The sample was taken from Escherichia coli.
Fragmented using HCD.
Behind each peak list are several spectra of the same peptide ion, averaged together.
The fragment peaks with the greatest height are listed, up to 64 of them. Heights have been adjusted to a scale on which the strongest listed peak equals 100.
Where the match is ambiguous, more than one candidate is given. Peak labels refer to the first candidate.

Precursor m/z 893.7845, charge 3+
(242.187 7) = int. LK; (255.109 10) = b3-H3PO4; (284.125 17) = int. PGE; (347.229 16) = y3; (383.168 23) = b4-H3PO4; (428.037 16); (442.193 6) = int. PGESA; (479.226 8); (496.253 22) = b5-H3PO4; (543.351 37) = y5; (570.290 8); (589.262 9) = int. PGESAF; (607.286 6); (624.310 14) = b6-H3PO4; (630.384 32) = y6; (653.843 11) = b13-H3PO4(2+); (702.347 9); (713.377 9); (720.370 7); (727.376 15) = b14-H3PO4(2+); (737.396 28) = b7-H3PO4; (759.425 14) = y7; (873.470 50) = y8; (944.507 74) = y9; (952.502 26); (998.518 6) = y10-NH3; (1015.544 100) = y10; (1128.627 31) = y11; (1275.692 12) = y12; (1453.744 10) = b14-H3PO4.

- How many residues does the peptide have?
  Number of residues: 25.

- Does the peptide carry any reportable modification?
  Yes, the following: phosphorylation on S2.

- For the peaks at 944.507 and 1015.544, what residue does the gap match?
  The interval measures 71.037 and matches alanine (A), residue mass 71.037.

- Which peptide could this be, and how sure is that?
  GS[+79.9663]QQLQLKPGESAFIAANESPVTVK
Conf.: 0.98